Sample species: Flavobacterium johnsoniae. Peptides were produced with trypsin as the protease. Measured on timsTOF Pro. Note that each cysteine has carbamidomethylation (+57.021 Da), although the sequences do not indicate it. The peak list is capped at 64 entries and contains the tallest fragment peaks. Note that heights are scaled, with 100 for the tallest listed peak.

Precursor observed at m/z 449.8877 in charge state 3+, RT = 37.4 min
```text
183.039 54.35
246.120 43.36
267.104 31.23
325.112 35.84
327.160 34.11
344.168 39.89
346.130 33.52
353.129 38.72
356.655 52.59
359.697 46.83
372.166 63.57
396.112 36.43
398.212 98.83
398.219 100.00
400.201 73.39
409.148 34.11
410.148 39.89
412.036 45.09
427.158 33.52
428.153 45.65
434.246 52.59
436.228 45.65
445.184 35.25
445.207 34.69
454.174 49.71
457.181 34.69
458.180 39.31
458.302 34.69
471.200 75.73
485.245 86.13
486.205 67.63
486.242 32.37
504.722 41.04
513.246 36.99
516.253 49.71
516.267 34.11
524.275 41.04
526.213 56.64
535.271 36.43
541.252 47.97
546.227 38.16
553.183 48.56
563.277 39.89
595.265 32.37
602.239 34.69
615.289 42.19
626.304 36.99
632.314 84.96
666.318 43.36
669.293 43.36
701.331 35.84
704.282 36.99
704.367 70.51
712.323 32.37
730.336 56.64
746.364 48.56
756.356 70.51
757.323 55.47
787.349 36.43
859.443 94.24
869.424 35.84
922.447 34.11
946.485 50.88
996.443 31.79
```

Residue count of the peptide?
It has 11 residues.

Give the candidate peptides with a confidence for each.
* WNTSINFSHNK - 99%

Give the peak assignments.
int FSH (372.166) | y3 (398.212) | b4-H2O (471.200) | y4 (485.245) | y9^2+ (524.275) | y5-NH3 (615.289) | y5 (632.314) | y6 (746.364) | y7 (859.443) | y8 (946.485)

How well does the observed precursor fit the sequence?
A theoretical m/z of 449.8862 puts the error at +3.4 ppm.

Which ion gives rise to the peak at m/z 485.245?
The ion at m/z 485.245 is y4, corresponding to the last 4 residues (SHNK), charge 1+.

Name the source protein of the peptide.
TonB-linked outer membrane protein, SusC/RagA family (SAMN05444388_102201, A0A1M5IPM4), residues 836 to 846.